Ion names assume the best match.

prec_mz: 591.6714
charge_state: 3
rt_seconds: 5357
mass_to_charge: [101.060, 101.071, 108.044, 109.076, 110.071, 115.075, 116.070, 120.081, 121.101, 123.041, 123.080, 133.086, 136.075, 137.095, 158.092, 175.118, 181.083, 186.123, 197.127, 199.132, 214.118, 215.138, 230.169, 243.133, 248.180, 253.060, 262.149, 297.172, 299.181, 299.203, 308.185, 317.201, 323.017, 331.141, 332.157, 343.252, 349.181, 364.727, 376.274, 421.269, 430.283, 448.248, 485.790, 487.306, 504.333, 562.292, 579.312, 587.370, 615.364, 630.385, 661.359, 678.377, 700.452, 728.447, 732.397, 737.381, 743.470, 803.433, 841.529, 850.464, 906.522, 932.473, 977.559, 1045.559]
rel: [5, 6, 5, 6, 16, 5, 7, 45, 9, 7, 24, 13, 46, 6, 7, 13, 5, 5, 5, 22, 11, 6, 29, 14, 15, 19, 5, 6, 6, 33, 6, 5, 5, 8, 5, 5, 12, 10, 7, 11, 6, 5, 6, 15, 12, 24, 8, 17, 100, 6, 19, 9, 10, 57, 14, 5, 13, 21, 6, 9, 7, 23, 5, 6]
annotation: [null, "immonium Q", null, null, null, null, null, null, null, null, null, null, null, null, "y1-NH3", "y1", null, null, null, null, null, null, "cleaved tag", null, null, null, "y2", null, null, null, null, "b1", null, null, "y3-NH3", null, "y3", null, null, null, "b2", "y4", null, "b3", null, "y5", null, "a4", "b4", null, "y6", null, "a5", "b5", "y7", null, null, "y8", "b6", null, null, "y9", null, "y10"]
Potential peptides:
- [TMT6plex]-SLGQILEAAVNVSSR - 99%
Modifications: a TMT 6/10/11-plex tag on the N-terminus
Explained intensity: 46%
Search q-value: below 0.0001
From protein: Maestro heat-like repeat-containing protein family member 1 (Mroh1, E0CZ22)
Stretches of unproven order: none

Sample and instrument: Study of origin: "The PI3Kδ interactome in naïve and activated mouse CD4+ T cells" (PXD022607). Derived from Mus musculus. Enzyme: trypsin. The instrument was Q Exactive Plus, and the fragmentation method was HCD.